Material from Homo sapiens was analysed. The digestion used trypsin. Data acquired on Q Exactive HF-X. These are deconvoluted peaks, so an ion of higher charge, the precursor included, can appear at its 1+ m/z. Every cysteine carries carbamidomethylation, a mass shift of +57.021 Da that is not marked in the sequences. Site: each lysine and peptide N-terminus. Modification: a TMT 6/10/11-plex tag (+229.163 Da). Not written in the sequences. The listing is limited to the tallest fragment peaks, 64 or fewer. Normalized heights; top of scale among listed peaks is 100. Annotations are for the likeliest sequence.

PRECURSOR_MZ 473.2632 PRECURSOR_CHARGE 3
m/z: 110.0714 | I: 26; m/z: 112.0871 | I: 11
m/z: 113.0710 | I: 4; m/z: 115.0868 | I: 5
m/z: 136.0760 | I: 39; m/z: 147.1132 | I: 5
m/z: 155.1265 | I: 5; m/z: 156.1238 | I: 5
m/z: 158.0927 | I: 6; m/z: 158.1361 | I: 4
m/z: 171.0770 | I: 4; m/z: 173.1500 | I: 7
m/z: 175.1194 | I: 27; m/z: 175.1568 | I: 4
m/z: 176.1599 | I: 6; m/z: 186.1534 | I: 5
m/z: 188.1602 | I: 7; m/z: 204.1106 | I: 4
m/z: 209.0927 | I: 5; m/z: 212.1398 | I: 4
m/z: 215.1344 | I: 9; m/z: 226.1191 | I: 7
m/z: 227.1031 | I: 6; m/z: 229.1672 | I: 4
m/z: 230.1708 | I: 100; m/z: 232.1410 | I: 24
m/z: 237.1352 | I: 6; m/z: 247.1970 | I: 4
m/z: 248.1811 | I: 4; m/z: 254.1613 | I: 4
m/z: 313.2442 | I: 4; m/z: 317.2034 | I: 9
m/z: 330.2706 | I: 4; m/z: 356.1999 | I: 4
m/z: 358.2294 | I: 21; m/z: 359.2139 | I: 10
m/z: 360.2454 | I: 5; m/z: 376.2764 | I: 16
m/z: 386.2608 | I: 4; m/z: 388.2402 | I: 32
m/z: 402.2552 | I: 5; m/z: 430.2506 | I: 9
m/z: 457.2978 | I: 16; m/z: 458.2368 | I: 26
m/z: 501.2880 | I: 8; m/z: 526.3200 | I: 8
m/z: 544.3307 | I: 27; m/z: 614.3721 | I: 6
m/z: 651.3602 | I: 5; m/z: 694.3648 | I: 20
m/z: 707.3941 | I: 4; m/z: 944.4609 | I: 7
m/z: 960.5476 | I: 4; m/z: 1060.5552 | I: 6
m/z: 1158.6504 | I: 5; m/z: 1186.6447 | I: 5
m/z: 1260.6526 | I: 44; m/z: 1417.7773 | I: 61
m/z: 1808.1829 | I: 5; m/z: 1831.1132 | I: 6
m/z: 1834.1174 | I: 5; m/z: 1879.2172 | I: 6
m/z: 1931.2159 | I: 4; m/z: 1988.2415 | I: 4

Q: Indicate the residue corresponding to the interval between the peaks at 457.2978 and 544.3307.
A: Spacing 87.0329 -> serine (S), residue mass 87.0320.

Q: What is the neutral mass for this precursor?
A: 1416.768 Da, i.e. (m/z − 1.00728) × 3.

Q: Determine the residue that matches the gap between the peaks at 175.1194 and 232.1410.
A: For a gap of 57.0216, the match is glycine (G), with residue mass 57.0215.

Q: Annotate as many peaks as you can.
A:
175.1194 y1 +R
232.1410 y2 +G
458.2368 y4 +PE
356.1999 y6^2+ +PR
1060.5552 y9 +VSY
358.2294 b1 +Q
457.2978 b2 +V
544.3307 b3 +S
707.3941 b4 +Y
960.5476 b6 +PR
1186.6447 b8 +PE
158.0927 y1-17
694.3648 y6-17
944.4609 y8-17
526.3200 b3-18
1158.6504 a8
1417.7773 parent
112.0871 imm R-17
136.0760 imm Y
230.1708 whole tag

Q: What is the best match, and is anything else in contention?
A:
1) QVSYPRPEGR (high, 99%)

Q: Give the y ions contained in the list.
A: y1, y2, y4, y6 and y9.

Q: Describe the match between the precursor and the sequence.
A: The theoretical value, m/z 473.2632, yields a relative error of +0.1 ppm.

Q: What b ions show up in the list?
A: b1, b2, b3, b4, b6 and b8.